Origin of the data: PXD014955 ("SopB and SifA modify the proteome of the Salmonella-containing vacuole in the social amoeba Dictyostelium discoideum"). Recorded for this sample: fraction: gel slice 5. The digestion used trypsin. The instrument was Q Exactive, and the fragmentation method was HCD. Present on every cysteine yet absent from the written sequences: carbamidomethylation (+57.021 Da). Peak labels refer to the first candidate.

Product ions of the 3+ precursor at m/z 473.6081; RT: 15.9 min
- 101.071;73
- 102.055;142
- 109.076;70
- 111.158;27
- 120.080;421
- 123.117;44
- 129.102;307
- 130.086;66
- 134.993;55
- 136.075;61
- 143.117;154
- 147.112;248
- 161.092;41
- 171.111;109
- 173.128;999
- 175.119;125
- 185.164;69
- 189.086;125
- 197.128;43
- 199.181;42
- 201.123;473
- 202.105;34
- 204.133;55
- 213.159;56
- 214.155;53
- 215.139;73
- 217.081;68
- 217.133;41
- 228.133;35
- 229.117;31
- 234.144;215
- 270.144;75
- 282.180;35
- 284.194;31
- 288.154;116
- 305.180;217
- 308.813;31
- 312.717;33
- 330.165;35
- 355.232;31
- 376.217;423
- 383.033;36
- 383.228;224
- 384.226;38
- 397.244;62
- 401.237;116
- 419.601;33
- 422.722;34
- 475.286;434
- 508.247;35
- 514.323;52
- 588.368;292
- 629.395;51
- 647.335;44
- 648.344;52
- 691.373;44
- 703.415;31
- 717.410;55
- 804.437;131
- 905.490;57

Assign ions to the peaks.
147.112 y1, 234.144 y2, 305.180 y3, 376.217 y4, 475.286 y5, 588.368 y6, 717.410 y7, 804.437 y8, 905.490 y9, 201.123 b2, 288.154 b3, 401.237 b4, 514.323 b5, 129.102 y1-18, 130.086 y1-17, 270.144 b3-18, 383.228 b4-18, 173.128 a2, 143.117 int(VA-28), 161.092 int(TS-28), 171.111 int(VA), 185.164 int(IV-28), 189.086 int(TS), 197.128 int(IT-18), 213.159 int(IV), 215.139 int(IT), 217.081 int(SE), 284.194 int(IVA), 330.165 int(SEI), 355.232 int(IVAA), 102.055 E immonium

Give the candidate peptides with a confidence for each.
TVSLITSEIVAASK
Probability correct: 99%